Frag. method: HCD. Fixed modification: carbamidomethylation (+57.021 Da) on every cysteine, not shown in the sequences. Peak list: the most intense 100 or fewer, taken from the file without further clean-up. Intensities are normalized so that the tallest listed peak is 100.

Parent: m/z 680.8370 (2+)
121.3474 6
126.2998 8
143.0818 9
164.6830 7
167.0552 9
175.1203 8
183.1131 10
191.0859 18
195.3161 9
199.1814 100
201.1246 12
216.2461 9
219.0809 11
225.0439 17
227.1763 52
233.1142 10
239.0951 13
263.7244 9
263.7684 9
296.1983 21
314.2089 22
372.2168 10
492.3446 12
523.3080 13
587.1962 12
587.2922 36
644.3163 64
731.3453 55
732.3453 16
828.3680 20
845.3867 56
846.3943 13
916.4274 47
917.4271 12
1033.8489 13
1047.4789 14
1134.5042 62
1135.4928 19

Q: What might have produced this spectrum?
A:
1. ILSMANSGPNSNR (99%)

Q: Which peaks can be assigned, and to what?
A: 175.1203: y1, 183.1131: internal-LS-H2O, 191.0859: internal-SM-CO, 199.1814: a2, 201.1246: internal-LS, 219.0809: internal-SM, 227.1763: b2, 296.1983: b3-H2O, 314.2089: b3, 587.2922: y5, 644.3163: y6, 731.3453: y7, 732.3453: y7 M+1, 828.3680: y8-NH3, 845.3867: y8, 846.3943: y8 M+1, 916.4274: y9, 917.4271: y9 M+1, 1047.4789: y10, 1134.5042: y11